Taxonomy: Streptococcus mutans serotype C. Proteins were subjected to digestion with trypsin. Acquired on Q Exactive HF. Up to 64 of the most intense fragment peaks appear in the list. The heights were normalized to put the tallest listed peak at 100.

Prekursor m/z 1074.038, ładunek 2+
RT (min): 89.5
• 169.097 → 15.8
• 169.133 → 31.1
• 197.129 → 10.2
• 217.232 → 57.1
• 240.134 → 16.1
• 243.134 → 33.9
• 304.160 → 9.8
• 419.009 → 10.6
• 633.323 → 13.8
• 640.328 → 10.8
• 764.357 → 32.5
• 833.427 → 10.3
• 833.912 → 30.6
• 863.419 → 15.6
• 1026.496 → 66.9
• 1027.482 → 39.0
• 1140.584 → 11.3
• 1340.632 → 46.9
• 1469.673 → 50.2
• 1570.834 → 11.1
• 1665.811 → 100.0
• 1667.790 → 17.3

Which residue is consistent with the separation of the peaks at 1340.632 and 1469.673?
The gap is 129.041, which matches glutamate (E), residue mass 129.043.

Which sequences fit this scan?
IEAPAPVESNIYVMTVEER (high)

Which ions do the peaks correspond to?
1665.81 = y14, 1026.50 = y8, 1469.67 = y12, 1340.63 = y11, 243.13 = b2, 764.36 = y6, 169.13 = internal PV-CO, 240.13 = internal APA, 169.10 = internal AP, 863.42 = y7, 633.32 = y5, 640.33 = internal PVESNI, 833.43 = y14^2, 197.13 = internal PV, 304.16 = y2